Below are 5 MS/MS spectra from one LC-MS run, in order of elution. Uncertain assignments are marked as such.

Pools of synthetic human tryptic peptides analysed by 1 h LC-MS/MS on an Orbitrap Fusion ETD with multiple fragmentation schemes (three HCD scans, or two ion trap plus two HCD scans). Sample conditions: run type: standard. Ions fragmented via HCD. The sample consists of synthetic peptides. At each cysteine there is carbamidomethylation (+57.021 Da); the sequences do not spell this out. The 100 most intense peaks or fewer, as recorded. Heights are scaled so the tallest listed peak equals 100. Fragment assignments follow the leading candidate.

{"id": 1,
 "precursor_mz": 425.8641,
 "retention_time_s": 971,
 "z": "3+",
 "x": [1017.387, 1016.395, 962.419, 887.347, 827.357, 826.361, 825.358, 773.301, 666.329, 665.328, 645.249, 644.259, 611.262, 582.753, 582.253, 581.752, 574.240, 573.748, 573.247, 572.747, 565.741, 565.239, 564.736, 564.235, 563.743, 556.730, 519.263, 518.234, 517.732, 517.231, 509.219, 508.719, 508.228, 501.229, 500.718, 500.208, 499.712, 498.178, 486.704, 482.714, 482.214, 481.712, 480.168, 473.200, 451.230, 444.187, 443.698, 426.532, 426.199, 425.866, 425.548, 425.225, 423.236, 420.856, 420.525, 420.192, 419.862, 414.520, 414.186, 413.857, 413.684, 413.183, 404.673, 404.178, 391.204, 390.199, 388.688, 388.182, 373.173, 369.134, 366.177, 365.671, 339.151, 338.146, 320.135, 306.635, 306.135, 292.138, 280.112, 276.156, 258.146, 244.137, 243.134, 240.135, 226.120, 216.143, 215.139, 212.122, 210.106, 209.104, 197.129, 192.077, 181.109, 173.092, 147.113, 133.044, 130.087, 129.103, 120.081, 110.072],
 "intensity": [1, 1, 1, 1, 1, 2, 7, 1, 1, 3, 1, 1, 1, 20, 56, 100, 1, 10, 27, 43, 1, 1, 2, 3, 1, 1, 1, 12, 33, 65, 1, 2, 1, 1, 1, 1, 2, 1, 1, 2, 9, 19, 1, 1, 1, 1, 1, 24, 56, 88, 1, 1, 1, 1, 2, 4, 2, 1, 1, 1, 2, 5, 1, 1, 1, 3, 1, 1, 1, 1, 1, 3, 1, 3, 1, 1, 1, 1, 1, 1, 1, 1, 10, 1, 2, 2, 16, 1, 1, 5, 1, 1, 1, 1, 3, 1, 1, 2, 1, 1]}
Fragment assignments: 147.113 y1+ +K; 276.156 y2+ +E; 390.199 y3+ +N; 665.328 y5+ +FQ; 825.358 y6+ +C; 413.183 y6++; 962.419 y7+ +H; 481.712 y7++; 517.231 y8++ +A; 581.752 y9++ +E; 243.134 b2+ +IE; 451.230 b4+ +AH; 226.120 b4++; 611.262 b5+ +C; 306.135 b5++; 443.698 b7++ +FQ; 129.103 y1-H2O+; 130.087 y1-NH3+; 258.146 y2-H2O+; 373.173 y3-NH3+; 501.229 y4-NH3+; 404.178 y6-H2O++; 404.673 y6-NH3++; 473.200 y7-NH3++; 508.228 y8-H2O++; 508.719 y8-NH3++; 572.747 y9-H2O++; 556.730 b9-NH3++; 215.139 a2+; 423.236 a4+; 419.862 parent-H2O+++; 420.192 parent-NH3+++; 425.866 parent+++; 181.109 int(AH-CO); 209.104 int(AH); 320.135 int(EAH-H2O); 338.146 int(EAH); 369.134 int(AHC); 498.178 int(EAHC); 110.072 imm. H; 120.081 imm. F; 133.044 imm. C(cam); 210.106 int(AH) isotope; 216.143 a2+ isotope; 244.137 b2+ isotope; 306.635 b5++ isotope; 339.151 int(EAH) isotope; 391.204 y3+ isotope; 413.684 y6++ isotope; 414.186 y6++ 2nd isotope; 420.525 parent-NH3+++ isotope; 420.856 parent-NH3+++ 2nd isotope; 426.199 parent+++ isotope; 426.532 parent+++ 2nd isotope; 482.214 y7++ isotope; 482.714 y7++ 2nd isotope; 509.219 y8-NH3++ isotope; 517.732 y8++ isotope; 518.234 y8++ 2nd isotope; 573.247 y9-H2O++ isotope; 573.748 y9-H2O++ 2nd isotope; 582.253 y9++ isotope; 582.753 y9++ 2nd isotope; 666.329 y5+ isotope; 826.361 y6+ isotope; 827.357 y6+ 2nd isotope
Possible identities:
1. IEAHCFQNEK, 99%
Precursor mass error: -0.7 ppm; Matched intensity: 96%

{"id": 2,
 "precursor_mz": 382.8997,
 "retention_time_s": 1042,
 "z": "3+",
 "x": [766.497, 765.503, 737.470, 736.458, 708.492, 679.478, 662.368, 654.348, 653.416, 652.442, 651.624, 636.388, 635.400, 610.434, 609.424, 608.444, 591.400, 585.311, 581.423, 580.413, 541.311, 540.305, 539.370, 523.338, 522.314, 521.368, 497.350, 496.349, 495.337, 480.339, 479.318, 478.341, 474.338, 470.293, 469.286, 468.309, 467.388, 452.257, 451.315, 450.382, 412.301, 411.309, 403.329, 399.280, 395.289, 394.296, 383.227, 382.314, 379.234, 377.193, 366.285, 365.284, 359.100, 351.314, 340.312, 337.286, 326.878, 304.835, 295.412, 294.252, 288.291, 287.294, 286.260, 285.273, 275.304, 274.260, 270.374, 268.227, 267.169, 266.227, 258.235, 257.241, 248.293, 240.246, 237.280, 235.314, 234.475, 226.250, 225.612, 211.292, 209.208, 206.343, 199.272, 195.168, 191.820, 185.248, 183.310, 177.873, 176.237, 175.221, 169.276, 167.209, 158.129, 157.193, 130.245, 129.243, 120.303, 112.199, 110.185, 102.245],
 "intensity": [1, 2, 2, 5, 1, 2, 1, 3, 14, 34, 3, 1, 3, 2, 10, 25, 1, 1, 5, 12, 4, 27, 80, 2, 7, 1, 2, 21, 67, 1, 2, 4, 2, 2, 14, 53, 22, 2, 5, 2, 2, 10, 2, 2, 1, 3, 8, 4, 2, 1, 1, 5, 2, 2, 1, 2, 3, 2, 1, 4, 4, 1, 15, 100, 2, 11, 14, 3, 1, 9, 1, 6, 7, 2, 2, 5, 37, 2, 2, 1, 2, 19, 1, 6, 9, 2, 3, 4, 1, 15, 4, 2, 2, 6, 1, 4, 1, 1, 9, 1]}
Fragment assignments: 736.458 b7+
Possible identities:
1. RQPLLAGHVR, 60%

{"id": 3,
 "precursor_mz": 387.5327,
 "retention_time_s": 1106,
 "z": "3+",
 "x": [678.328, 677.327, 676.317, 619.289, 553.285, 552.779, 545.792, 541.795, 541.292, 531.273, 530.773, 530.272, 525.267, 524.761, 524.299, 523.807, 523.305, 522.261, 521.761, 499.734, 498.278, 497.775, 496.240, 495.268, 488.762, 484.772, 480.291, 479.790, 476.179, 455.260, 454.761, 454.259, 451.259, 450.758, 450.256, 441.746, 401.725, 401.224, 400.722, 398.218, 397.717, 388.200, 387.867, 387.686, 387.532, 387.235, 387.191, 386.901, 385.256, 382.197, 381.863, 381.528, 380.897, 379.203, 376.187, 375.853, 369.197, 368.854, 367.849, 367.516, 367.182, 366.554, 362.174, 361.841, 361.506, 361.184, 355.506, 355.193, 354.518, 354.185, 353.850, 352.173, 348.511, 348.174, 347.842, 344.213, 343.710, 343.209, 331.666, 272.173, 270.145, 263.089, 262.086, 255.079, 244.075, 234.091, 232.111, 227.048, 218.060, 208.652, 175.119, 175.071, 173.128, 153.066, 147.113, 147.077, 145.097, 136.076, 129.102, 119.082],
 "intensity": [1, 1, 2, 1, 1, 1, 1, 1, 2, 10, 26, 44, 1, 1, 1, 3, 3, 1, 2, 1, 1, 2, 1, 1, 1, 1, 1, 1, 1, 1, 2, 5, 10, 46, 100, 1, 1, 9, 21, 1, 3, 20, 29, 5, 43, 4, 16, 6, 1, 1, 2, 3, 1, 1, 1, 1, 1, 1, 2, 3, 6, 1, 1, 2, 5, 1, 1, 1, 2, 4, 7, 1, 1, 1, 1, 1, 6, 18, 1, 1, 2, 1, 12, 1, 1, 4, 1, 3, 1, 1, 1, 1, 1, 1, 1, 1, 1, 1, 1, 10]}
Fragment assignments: 175.119 y1+ +R; 272.173 y2+ +P; 385.256 y3+ +L; 343.209 y6++ +SGR; 400.722 y7++ +D; 450.256 y8++ +V; 530.272 y9++ +C; 353.850 y9+++; 262.086 b2+ +TC; 476.179 b4+ +VD; 441.746 y8-NH3++; 521.761 y9-NH3++; 244.075 b2-H2O+; 234.091 a2+; 381.528 parent-H2O+++; 387.532 parent+++; 263.089 b2+ isotope; 343.710 y6++ isotope; 344.213 y6++ 2nd isotope; 354.185 y9+++ isotope; 354.518 y9+++ 2nd isotope; 381.863 parent-H2O+++ isotope; 382.197 parent-H2O+++ 2nd isotope; 387.867 parent+++ isotope; 388.200 parent+++ 2nd isotope; 401.224 y7++ isotope; 401.725 y7++ 2nd isotope; 450.758 y8++ isotope; 451.259 y8++ 2nd isotope; 522.261 y9-NH3++ isotope; 530.773 y9++ isotope; 531.273 y9++ 2nd isotope
Possible identities:
1. TCVDSGRLPR, 90%
Precursor mass error: -0.4 ppm; Matched intensity: 78%

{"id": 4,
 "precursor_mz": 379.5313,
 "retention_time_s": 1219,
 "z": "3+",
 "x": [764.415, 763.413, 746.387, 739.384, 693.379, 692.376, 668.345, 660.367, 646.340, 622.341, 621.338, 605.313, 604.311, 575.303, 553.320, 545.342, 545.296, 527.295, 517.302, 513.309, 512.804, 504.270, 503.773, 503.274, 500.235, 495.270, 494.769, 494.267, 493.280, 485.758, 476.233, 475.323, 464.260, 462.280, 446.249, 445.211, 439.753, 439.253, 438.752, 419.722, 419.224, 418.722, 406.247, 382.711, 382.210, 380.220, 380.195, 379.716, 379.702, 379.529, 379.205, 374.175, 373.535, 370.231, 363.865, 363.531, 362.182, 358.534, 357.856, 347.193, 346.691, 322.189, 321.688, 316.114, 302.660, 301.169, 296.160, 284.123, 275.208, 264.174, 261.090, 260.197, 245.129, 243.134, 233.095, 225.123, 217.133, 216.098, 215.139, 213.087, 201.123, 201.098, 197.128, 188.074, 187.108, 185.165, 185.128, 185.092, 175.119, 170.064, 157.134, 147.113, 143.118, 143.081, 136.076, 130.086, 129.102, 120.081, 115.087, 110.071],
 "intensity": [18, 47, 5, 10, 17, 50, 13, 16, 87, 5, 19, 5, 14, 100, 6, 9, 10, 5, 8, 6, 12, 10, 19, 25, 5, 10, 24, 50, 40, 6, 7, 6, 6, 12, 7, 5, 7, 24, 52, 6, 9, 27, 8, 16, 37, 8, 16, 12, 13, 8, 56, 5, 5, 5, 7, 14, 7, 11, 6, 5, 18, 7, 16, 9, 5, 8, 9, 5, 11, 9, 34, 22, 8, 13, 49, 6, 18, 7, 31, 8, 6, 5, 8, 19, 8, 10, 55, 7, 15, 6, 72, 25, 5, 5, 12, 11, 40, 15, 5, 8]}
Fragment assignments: 147.113 y1+ +K; 275.208 y2+ +K; 406.247 y3+ +M; 493.280 y4+ +S; 621.338 y5+ +Q; 692.376 y6+ +A; 346.691 y6++; 763.413 y7+ +A; 382.210 y7++; 438.752 y8++ +L; 503.274 y9++ +E; 261.090 b2+ +ME; 374.175 b3+ +L; 445.211 b4+ +A; 129.102 y1-H2O+; 130.086 y1-NH3+; 604.311 y5-NH3+; 302.660 y5-NH3++; 746.387 y7-NH3+; 494.267 y9-H2O++; 233.095 a2+; 379.529 parent+++; 347.193 y6++ isotope; 382.711 y7++ isotope; 439.253 y8++ isotope; 439.753 y8++ 2nd isotope; 494.769 y9-H2O++ isotope; 495.270 y9-H2O++ 2nd isotope; 503.773 y9++ isotope; 605.313 y5-NH3+ isotope; 622.341 y5+ isotope; 693.379 y6+ isotope; 764.415 y7+ isotope
Possible identities:
1. MELAAQSMKK, 99%
Precursor mass error: -0.8 ppm; Matched intensity: 42%

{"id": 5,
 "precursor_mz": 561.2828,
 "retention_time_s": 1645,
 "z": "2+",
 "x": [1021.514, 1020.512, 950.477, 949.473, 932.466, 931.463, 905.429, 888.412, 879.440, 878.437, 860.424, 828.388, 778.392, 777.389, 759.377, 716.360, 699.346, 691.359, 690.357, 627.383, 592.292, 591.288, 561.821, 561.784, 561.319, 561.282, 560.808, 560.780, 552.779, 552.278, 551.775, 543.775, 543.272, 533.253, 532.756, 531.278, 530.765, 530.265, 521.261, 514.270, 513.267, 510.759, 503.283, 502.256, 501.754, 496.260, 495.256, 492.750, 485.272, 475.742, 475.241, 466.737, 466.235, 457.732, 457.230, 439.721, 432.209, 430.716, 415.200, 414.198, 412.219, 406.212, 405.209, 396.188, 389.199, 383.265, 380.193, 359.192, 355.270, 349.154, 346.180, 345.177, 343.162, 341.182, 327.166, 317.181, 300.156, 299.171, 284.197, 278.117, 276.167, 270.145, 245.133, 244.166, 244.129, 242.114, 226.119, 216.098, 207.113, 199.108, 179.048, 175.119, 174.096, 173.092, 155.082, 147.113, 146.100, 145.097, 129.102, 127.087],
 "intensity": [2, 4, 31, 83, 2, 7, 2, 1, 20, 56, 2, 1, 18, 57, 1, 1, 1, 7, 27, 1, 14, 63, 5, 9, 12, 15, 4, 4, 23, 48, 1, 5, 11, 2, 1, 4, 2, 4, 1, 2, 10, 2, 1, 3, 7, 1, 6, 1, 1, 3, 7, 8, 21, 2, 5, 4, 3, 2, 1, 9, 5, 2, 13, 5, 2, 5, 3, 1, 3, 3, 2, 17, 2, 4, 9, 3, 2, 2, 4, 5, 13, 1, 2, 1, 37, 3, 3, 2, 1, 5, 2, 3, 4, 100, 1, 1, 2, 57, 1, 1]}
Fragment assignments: 175.119 y1+ +R; 276.167 y2+ +T; 405.209 y3+ +E; 591.288 y4+ +W; 690.357 y5+ +V; 777.389 y6+ +S; 389.199 y6++; 878.437 y7+ +T; 439.721 y7++; 949.473 y8+ +A; 475.241 y8++; 1020.512 y9+ +A; 510.759 y9++; 173.092 b2+ +TA; 244.129 b3+ +A; 345.177 b4+ +T; 432.209 b5+ +S; 531.278 b6+ +V; 759.377 y6-H2O+; 380.193 y6-H2O++; 860.424 y7-H2O+; 430.716 y7-H2O++; 931.463 y8-H2O+; 466.235 y8-H2O++; 501.754 y9-H2O++; 155.082 b2-H2O+; 226.119 b3-H2O+; 327.166 b4-H2O+; 414.198 b5-H2O+; 513.267 b6-H2O+; 699.346 b7-H2O+; 828.388 b8-H2O+; 145.097 a2+; 317.181 a4+; 503.283 a6+; 552.278 parent-H2O++; 561.282 parent++; 359.192 int(ATSV); 415.200 int(VWE); 146.100 a2+ isotope; 174.096 b2+ isotope; 245.133 b3+ isotope; 346.180 b4+ isotope; 406.212 y3+ isotope; 466.737 y8-H2O++ isotope; 475.742 y8++ isotope; 502.256 y9-H2O++ isotope; 514.270 b6-H2O+ isotope; 552.779 parent-H2O++ isotope; 561.784 parent++ isotope; 592.292 y4+ isotope; 691.359 y5+ isotope; 778.392 y6+ isotope; 879.440 y7+ isotope; 932.466 y8-H2O+ isotope; 950.477 y8+ isotope; 1021.514 y9+ isotope
Possible identities:
1. TAATSVWETR, 99%
Precursor mass error: -0.2 ppm; Matched intensity: 87%